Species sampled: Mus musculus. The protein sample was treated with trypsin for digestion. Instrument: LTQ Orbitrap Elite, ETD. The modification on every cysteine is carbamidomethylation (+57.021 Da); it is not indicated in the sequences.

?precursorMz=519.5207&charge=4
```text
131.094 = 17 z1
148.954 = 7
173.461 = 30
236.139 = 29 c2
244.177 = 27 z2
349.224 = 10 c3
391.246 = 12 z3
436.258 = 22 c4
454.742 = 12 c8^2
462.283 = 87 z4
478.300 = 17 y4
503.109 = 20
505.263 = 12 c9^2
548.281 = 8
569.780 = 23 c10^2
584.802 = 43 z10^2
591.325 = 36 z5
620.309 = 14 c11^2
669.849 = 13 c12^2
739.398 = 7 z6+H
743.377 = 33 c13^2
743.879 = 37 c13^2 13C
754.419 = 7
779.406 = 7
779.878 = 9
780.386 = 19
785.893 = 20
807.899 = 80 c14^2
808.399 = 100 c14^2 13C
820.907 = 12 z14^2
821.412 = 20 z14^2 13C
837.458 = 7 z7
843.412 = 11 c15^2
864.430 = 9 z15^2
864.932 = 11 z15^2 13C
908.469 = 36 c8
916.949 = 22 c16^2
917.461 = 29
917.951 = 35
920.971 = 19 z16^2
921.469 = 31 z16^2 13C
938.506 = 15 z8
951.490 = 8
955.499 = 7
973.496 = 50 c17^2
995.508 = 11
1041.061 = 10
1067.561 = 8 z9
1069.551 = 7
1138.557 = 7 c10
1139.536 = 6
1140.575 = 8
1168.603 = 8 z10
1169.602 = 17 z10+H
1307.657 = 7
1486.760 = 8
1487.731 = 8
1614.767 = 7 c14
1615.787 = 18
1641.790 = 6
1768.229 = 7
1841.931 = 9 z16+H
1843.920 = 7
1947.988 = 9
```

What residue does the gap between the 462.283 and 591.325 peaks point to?
Spacing 129.042 -> glutamate (E), residue mass 129.043.

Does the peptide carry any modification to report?
No modification to report.

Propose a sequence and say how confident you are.
AFLSTHPHTETVFEAFLK 99%